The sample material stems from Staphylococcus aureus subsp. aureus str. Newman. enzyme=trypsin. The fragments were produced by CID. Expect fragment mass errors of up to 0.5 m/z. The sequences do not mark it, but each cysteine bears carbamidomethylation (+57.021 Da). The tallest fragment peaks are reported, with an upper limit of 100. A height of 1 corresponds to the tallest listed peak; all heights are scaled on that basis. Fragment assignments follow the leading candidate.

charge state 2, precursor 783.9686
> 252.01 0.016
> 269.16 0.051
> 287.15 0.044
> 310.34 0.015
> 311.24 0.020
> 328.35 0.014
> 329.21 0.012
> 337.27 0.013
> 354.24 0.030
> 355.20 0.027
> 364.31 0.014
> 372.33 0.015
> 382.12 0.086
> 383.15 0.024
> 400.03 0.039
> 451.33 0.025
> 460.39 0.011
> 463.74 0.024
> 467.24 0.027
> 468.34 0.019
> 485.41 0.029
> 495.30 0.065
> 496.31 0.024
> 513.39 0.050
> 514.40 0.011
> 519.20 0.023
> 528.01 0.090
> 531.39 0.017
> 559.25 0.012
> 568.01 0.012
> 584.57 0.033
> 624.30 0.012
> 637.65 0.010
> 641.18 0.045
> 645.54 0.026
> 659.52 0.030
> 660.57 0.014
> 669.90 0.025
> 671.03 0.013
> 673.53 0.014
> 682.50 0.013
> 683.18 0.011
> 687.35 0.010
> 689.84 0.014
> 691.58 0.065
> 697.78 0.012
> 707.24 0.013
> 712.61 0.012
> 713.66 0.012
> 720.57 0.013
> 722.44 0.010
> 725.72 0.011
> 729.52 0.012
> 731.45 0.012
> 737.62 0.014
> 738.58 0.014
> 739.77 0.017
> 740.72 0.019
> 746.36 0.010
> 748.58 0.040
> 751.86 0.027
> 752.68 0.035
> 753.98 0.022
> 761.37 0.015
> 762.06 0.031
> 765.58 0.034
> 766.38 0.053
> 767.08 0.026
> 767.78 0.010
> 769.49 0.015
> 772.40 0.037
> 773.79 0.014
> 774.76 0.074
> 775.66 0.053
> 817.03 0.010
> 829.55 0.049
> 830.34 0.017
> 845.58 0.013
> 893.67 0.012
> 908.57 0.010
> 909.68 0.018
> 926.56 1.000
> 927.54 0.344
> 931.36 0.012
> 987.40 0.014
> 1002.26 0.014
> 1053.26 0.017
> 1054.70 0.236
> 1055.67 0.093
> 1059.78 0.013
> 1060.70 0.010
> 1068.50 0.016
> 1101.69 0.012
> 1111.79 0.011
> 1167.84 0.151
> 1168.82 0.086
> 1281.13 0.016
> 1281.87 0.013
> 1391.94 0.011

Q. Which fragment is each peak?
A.
* 659.52 = y6
* 772.40 = y7
* 829.55 = y8
* 926.56 = y9
* 463.74 = y9++
* 1054.70 = y10
* 528.01 = y10++
* 1167.84 = y11
* 584.57 = y11++
* 691.58 = y13++
* 748.58 = y14++
* 287.15 = b3
* 269.16 = b3-H2O
* 382.12 = b4-H2O
* 495.30 = b5-H2O
* 485.41 = a5
* 660.57 = y6 isotope
* 927.54 = y9 isotope
* 1055.67 = y10 isotope
* 1168.82 = y11 isotope

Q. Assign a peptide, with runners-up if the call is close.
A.
  ANTIIKPGLQASVVR, very strong

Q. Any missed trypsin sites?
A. Zero missed sites.